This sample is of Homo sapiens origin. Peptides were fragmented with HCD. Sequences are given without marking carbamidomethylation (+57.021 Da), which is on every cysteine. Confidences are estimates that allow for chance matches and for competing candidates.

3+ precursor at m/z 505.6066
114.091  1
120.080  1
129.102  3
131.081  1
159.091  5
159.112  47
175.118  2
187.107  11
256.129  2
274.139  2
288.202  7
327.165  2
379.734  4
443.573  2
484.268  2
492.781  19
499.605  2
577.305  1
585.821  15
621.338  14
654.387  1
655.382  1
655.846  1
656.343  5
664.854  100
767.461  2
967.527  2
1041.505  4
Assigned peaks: 175.118 [y1 +R], 288.202 [y2 +I], 379.734 [y6(2+)], 492.781 [y8(2+) +PE], 585.821 [y9(2+) +W], 621.338 [y10(2+) +A], 664.854 [y11(2+) +S], 443.573 [y11(3+)], 187.107 [b2 +SV], 274.139 [b3 +S], 967.527 [y8-17], 484.268 [y8-17(2+)], 577.305 [y9-17(2+)], 655.846 [y11-18(2+)], 656.343 [y11-17(2+)], 256.129 [b3-18], 327.165 [b4-18], 159.112 [a2], 499.605 [prec-18(3+)], 159.091 [Imm-W]
Best hit: SVSAWPEKRGEIR
Confidence: very high
Molecular formula: C66H107N21O20
Calculated monoisotopic mass: 1513.8001 Da
Mass error: -1.4 ppm
Intensity explained: 95%
From protein: Cytosolic non-specific dipeptidase (CNDP2, Q96KP4)
Location: 30-42
Precursor neutral mass: 1513.798 Da